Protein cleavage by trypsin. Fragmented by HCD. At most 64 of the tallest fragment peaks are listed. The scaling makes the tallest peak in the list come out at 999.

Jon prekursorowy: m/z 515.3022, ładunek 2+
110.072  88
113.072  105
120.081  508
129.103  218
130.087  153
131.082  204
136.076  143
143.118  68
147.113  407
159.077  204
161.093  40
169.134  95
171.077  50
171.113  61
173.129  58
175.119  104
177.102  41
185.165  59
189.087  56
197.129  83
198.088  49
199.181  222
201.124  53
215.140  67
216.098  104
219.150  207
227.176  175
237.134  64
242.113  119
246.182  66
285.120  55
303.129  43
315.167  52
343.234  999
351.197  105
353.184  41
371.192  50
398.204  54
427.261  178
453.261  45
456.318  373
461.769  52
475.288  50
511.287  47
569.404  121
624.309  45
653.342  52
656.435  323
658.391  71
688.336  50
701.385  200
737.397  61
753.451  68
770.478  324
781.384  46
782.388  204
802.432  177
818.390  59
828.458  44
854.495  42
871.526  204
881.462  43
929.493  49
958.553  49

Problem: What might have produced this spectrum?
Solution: ASTNSILPVK [firm]

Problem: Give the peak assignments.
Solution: {"y1-H2O": 129.103, "y1-NH3": 130.087, "a2": 131.082, "y1": 147.113, "b2": 159.077, "ST-CO internal": 161.093, "PV-CO internal": 169.134, "ST-H2O internal": 171.077, "SI-CO internal": 173.129, "ST internal": 189.087, "PV internal": 197.129, "TN-H2O internal": 198.088, "IL-CO internal": 199.181, "SI internal": 201.124, "TN internal": 216.098, "IL internal": 227.176, "b3-H2O": 242.113, "y2": 246.182, "STN-H2O internal": 285.120, "STN internal": 303.129, "NSI internal": 315.167, "y3": 343.234, "y8-H2O(2+)": 427.261, "y4": 456.318, "y5": 569.404, "y6": 656.435, "y7-NH3": 753.451, "y7": 770.478, "y8-NH3": 854.495, "y8": 871.526, "y9": 958.553}

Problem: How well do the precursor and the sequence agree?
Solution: A theoretical m/z of 515.3006 puts the error at +3.1 ppm.

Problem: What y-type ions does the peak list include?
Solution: y1, y2, y3, y4, y5, y6, y7, y8 and y9.

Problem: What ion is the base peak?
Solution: The peak at m/z 343.234 is the ion y3, which here means the last 3 residues (PVK), charge 1+.